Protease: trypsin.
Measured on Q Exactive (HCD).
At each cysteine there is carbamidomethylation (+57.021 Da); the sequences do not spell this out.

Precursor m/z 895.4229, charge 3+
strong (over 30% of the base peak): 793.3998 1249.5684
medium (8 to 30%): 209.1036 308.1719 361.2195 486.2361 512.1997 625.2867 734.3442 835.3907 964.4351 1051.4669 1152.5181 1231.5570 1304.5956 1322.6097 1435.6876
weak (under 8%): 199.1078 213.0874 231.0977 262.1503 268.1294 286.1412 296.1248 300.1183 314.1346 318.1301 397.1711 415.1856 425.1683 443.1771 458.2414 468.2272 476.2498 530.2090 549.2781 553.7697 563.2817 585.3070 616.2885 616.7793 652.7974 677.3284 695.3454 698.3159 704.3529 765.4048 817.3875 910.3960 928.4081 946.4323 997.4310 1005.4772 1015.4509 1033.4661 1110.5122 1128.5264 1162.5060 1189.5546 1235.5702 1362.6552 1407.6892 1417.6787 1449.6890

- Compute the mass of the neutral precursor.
  With 1.00728 as the proton mass, (m/z − 1.00728) × 3 = 2683.247 Da.

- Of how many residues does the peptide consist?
  Number of residues: 26.

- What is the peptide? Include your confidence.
  AHVPSGPFPDTESLPTSETGNSDVSR (high)

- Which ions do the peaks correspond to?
  199.1078 internal-PT | 209.1036 b2 | 213.0874 internal-PD | 231.0977 internal-TE | 262.1503 y2 | 268.1294 internal-PTS-H2O | 286.1412 internal-PTS | 296.1248 internal-PDT-H2O | 300.1183 internal-TES-H2O | 308.1719 b3 | 314.1346 internal-PDT | 318.1301 internal-TES | 361.2195 y3 | 415.1856 internal-PTSE | 443.1771 internal-PDTE | 458.2414 y4-H2O | 476.2498 y4 | 486.2361 internal-PSGPF | 530.2090 internal-PDTES | 549.2781 b6 | 553.7697 b11(2+) | 563.2817 y5 | 616.2885 y12-H2O(2+) | 616.7793 y12-NH3(2+) | 625.2867 y12(2+) | 652.7974 b13-H2O(2+) | 677.3284 y6 | 734.3442 y7 | 765.4048 a8 | 793.3998 b8 | 835.3907 y8 | 946.4323 y18(2+) | 964.4351 y9 | 1005.4772 b10 | 1033.4661 y10-H2O | 1051.4669 y10 | 1152.5181 y11 | 1231.5570 y12-H2O | 1235.5702 b12 | 1249.5684 y12 | 1304.5956 b13-H2O | 1322.6097 b13 | 1362.6552 y13 | 1407.6892 a14 | 1417.6787 b14-H2O | 1435.6876 b14 | 1449.6890 y14

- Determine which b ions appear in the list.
  b2, b3, b6, b8, b10, b11, b12, b13 and b14.

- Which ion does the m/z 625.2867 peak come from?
  What appears at m/z 625.2867 is y12(2+), namely the last 12 residues (PTSETGNSDVSR), charge 2+.

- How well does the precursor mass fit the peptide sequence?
  The calculated m/z is 895.4193, so the error is +4.0 ppm.

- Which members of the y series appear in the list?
  y2, y3, y4, y5, y6, y7, y8, y9, y10, y11, y12, y13, y14 and y18.